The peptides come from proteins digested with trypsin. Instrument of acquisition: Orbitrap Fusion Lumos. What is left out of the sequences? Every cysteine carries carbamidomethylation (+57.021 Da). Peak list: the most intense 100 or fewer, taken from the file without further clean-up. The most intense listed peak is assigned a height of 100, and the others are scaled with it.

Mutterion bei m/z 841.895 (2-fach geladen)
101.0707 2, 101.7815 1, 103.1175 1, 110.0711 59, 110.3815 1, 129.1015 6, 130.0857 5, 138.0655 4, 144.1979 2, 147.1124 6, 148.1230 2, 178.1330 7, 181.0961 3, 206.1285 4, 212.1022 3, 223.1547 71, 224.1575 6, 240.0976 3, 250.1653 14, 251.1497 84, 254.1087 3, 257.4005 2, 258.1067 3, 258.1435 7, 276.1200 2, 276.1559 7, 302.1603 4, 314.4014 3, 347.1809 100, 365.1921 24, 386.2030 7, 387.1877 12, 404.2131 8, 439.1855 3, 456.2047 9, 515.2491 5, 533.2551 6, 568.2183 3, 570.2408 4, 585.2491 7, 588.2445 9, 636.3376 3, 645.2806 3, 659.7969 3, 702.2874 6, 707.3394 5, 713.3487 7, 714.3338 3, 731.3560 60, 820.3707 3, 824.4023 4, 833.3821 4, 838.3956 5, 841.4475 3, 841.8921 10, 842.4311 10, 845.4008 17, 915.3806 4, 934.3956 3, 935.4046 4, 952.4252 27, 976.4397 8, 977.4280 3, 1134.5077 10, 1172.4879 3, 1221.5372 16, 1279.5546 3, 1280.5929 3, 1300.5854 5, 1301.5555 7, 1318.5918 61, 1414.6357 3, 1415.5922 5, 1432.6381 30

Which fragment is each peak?
147.1124 → y1 +K
276.1559 → y2 +E
404.2131 → y3 +Q
533.2551 → y4 +E
731.3560 → y6 +PT
845.4008 → y7 +N
976.4397 → y8 +M
1134.5077 → y10 +GT
1221.5372 → y11 +S
1318.5918 → y12 +P
659.7969 → y12^2+
1432.6381 → y13 +N
251.1497 → b2 +HL
365.1921 → b3 +N
707.3394 → b7
952.4252 → b9 +MN
129.1015 → y1-H2O
130.0857 → y1-NH3
258.1435 → y2-H2O
386.2030 → y3-H2O
387.1877 → y3-NH3
515.2491 → y4-H2O
713.3487 → y6-H2O
714.3338 → y6-NH3
1300.5854 → y12-H2O
1301.5555 → y12-NH3
1414.6357 → y13-H2O
347.1809 → b3-H2O
820.3707 → b8-H2O
935.4046 → b9-NH3
223.1547 → a2
833.3821 → p-NH3^2+
841.8921 → p^2+
212.1022 → NP internal
240.0976 → EQ-H2O internal
258.1067 → EQ internal
456.2047 → PTEQ internal
585.2491 → PTEQE internal
588.2445 → PSGTMN internal
101.0707 → imm(Q)
110.0711 → imm(H)
224.1575 → a2 isotope

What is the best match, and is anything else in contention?
HLNPSGTMNPTEQEK [near certain, 99%]

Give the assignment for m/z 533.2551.
Identity of m/z 533.2551: y4 - the last 4 residues (EQEK), charge 1+.

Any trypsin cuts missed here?
The peptide contains none.